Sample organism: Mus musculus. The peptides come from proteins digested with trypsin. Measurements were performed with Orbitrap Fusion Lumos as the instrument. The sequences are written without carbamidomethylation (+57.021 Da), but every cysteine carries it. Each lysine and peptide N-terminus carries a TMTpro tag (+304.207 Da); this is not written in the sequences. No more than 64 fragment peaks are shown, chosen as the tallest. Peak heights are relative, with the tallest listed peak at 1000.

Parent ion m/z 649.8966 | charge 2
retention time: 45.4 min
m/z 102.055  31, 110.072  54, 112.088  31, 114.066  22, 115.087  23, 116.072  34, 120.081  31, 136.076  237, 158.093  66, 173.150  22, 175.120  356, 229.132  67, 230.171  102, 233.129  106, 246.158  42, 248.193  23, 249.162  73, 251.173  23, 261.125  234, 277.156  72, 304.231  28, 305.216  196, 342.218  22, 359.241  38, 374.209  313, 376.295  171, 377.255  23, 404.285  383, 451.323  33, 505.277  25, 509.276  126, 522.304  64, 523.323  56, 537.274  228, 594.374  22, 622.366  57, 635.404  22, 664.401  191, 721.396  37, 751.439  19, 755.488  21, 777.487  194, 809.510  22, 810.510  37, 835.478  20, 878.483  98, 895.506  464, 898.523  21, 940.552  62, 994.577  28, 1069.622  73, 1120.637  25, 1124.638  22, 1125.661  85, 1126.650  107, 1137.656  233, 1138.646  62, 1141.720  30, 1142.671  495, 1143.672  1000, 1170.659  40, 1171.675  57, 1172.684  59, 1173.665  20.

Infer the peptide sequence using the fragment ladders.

Charge 2+ and m/z 649.8966 put the neutral mass of the precursor at 1297.779 Da.

y ladder, read from the C-terminal end, beginning with water plus a proton (19.018):
y1 175.120: +156.102 = R
y2 246.158: +71.038 = A
y3 359.241: +113.083 = L/I
y4 522.304: +163.063 = Y
y ion 895.506: +373.202 = a gap (residues unknown)
Last y ion to whole peptide (MH+): 403.28 = V with the terminal +304.21

The b-ion series, read from the N-terminus, with a start of 1.007 (one proton):
b1 404.285: +403.278 = V with the terminal +304.21
b3 664.401: +260.116 = possibly L/I + M(+15.99), or P + Y
b4 777.487: +113.086 = L/I
b5 940.552: +163.065 = Y
What is left from the last b ion to MH+ less water: 340.22 = a gap (residues unknown)

Sequence with mass gaps: V[260.116 Da]LYLAR. Leu and Ile weigh the same, so both are written L.

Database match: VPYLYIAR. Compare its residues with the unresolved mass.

The gap of 260.116 is PY, calculated 260.116.
Its calculated mass is 1297.772 Da, and the precursor gives 1297.779.

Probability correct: 0.99
Peak annotations: y7+ = 895.51 | b1+ = 404.29 | y1+ = 175.12 | internal PYL = 374.21 | immonium Y = 136.08 | internal PYLY = 537.27 | whole tag = 305.22 | b4+ = 777.49 | b3+ = 664.40 | y7-NH3+ = 878.48 | y2-NH3+ = 229.13 | y1-NH3+ = 158.09 | y4+ = 522.30 | b5+ = 940.55 | y2+ = 246.16 | y3+ = 359.24 | internal PYLYIA = 721.40 | immonium R-NH3 = 112.09 | y4-NH3+ = 505.28 | y3-NH3+ = 342.22